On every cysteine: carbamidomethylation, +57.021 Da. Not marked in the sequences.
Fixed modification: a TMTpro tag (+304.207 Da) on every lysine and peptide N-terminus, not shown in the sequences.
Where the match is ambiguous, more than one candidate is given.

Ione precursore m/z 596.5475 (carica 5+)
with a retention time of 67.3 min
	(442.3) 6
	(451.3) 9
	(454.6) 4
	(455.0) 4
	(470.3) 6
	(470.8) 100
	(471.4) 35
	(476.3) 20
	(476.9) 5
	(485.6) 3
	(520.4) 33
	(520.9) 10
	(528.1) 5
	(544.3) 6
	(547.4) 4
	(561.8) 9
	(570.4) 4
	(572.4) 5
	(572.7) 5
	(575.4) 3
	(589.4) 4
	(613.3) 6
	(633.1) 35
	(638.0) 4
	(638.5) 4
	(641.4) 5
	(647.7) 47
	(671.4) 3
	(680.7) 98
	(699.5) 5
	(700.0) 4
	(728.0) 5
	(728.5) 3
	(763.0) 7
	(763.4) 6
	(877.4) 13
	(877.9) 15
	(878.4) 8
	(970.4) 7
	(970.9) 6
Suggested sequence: KDVPTDPYGGDWVGKK
Confidence: firm
Mods: only the fixed ones
Theoretical neutral mass: 2977.7019 Da
Precursor error: -0.3 ppm
Bonds covered: 7 of 15
Protein match: Outer membrane stress sensor protease DegS (KY5_2774, A0A291Q840)
Position in protein: 354-369
Order not shown by the fragments: K1-V3, P4-D6, P7-Y8, G9-D11, G14-K15
Ions assigned:
	(442.3) 6 ?
	(451.3) 9 y_1
	(454.6) 4 ?
	(455.0) 4 ?
	(470.3) 6 ?
	(470.8) 100 y_3++
	(471.4) 35 ?
	(476.3) 20 b_3++
	(476.9) 5 ?
	(485.6) 3 ?
	(520.4) 33 y_4++
	(520.9) 10 ?
	(528.1) 5 ?
	(544.3) 6 ?
	(547.4) 4 ?
	(561.8) 9 ?
	(570.4) 4 ?
	(572.4) 5 ?
	(572.7) 5 ?
	(575.4) 3 ?
	(589.4) 4 ?
	(613.3) 6 ?
	(633.1) 35 b_6++
	(638.0) 4 ?
	(638.5) 4 ?
	(641.4) 5 ?
	(647.7) 47 ?
	(671.4) 3 ?
	(680.7) 98 ?
	(699.5) 5 ?
	(700.0) 4 ?
	(728.0) 5 y_8++
	(728.5) 3 ?
	(763.0) 7 b_8++
	(763.4) 6 ?
	(877.4) 13 ?
	(877.9) 15 b_11++
	(878.4) 8 ?
	(970.4) 7 ?
	(970.9) 6 ?

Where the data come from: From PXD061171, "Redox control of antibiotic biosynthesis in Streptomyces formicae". The analysed material came from Streptomyces formicae. Recorded for this sample: material: whole-cell biomass; medium: SFM agar; time: 5 days growth. The digest was prepared with trypsin. The spectra come from Orbitrap Eclipse, and fragmentation was by CID. Fragment m/z values are accurate only to about 0.5.